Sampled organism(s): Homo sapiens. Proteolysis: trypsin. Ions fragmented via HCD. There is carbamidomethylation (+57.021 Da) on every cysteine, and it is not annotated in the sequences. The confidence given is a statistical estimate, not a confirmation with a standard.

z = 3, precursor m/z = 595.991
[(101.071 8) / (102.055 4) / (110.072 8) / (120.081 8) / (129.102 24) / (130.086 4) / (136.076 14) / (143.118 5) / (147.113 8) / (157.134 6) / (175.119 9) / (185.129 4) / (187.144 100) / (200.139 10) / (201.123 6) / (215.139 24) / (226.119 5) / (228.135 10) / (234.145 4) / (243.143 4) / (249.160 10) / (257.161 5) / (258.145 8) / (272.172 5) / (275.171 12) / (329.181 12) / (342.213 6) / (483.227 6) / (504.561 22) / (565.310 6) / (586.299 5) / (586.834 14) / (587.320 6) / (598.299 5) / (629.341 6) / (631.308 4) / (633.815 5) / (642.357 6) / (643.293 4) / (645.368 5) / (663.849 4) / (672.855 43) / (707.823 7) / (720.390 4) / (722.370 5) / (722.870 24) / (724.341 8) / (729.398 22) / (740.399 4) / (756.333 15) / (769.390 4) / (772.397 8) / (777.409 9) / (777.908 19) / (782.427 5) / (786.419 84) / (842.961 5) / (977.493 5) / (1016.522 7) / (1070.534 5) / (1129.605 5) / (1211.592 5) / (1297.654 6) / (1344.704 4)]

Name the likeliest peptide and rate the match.
1) TLNLSQLSFHRVDQK (confidence 0.99)

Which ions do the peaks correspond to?
y1: 147.113
y2: 275.171
y5: 645.368
y6: 782.427
y8: 1016.522
y9: 1129.605
y9++: 565.310
y10++: 629.341
y11: 1344.704
y11++: 672.855
y12++: 729.398
y13++: 786.419
y14++: 842.961
b2: 215.139
b3: 329.181
y1-H2O: 129.102
y1-NH3: 130.086
y2-H2O: 257.161
y2-NH3: 258.145
y11-H2O++: 663.849
y12-H2O++: 720.390
y13-H2O++: 777.409
y13-NH3++: 777.908
a2: 187.144
int. LN-CO: 200.139
int. LS: 201.123
int. LN: 228.135
imm Q: 101.071
imm H: 110.072
imm F: 120.081

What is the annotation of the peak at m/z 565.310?
Assignment for m/z 565.310: y9++, i.e. the last 9 residues (LSFHRVDQK), charge 2+.

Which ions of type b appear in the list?
b2 and b3.

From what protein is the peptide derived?
Non-receptor tyrosine-protein kinase TYK2 (TYK2, P29597), residues 573 to 587.

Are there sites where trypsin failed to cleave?
Cleavage was missed after R11, for a total of 1.